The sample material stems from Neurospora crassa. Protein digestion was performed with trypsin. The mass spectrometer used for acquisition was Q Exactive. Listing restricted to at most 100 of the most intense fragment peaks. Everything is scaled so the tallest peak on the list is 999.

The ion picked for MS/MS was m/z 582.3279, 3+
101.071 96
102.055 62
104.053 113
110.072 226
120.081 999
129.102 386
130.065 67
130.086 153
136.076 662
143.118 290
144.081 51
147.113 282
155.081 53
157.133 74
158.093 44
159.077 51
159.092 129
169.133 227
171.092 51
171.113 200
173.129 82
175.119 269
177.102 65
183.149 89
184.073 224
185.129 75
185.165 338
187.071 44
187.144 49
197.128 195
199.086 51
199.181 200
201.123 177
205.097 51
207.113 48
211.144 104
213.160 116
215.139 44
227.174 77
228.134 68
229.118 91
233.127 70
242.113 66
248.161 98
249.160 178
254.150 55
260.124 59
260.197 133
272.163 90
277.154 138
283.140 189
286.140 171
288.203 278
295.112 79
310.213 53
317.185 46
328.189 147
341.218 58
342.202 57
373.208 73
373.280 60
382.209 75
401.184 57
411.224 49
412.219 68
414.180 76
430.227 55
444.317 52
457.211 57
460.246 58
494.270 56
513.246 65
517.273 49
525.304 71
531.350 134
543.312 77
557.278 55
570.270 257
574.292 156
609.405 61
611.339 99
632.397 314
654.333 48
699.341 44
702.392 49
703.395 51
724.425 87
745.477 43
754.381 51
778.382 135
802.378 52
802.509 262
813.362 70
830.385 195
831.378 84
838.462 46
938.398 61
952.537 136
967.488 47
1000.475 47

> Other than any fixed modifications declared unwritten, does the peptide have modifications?
The answer is no.

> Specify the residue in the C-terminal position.
K, lysine.

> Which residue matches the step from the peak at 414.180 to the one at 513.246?
Taking the difference yields 99.066, in agreement with valine (V), residue mass 99.068.

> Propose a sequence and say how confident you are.
MPGQVGPYLGLTSALLK
Certainty: very strong

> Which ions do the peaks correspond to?
101.071 -> Imm-Q | 104.053 -> Imm-M | 129.102 -> y1-H2O | 130.086 -> y1-NH3 | 136.076 -> Imm-Y | 147.113 -> y1 | 187.144 -> y3^2 | 242.113 -> internal TSA-H2O | 254.150 -> internal VGP | 260.124 -> internal TSA | 260.197 -> y2 | 283.140 -> internal PGQ | 373.208 -> internal LTSA | 373.280 -> y3 | 382.209 -> internal PGQV | 414.180 -> b4 | 444.317 -> y4 | 513.246 -> b5 | 531.350 -> y5 | 570.270 -> b6 | 632.397 -> y6 | 745.477 -> y7 | 802.509 -> y8 | 813.362 -> b8-NH3 | 830.385 -> b8

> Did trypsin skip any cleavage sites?
The peptide contains none.

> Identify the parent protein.
Small ribosomal subunit protein mS47 (ehd3, Q1K7A4), residues 214 to 230.